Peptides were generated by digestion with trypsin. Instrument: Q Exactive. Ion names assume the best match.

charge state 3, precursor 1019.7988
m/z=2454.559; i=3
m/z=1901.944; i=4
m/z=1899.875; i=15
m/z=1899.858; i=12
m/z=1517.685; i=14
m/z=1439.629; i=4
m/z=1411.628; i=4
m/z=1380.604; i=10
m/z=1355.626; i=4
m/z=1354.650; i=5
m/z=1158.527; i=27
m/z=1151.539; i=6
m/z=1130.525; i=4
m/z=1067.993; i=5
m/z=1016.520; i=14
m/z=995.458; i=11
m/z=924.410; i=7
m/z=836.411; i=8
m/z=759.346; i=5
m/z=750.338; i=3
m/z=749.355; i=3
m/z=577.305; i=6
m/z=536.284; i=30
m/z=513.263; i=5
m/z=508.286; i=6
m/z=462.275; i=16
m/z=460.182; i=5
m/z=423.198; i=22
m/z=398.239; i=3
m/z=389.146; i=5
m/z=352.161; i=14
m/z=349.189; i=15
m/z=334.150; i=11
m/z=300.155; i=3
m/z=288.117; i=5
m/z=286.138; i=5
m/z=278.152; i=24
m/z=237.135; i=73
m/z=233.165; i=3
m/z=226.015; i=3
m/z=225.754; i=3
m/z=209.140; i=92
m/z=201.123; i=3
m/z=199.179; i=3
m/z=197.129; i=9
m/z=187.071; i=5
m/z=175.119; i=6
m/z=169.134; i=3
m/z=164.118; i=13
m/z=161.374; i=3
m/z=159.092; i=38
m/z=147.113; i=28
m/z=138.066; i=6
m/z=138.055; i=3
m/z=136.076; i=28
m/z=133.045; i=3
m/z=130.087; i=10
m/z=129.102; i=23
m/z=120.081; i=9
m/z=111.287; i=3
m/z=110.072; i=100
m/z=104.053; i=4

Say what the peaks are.
mz,ion
104.053,immonium M
110.072,immonium H
129.102,y1-H2O
130.087,y1-NH3
136.076,immonium Y
147.113,y1
159.092,immonium W
169.134,int. PV-CO
187.071,int. DA
197.129,int. PV
201.123,int. IS
209.140,a2
237.135,b2
278.152,y2
286.138,int. VDA
288.117,int. TAD
300.155,int. DAI
334.150,b3-H2O
349.189,y3
352.161,b3
389.146,int. SWD
423.198,b4
460.182,int. SWDA
462.275,y4
508.286,a5
536.284,b5
577.305,y5
750.338,y13-H2O++
759.346,y13++
836.411,y8
924.410,b8
995.458,b9
1130.525,a10
1151.539,y10
1158.527,b10
1354.650,b12
1380.604,y12
1517.685,y13
1899.875,y16

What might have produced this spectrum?
1. HVDAISWDAYPVWHNDWESTADLAMK [99%]

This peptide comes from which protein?
Beta-galactosidase GanA (ganA, O07012), residues 263 to 288.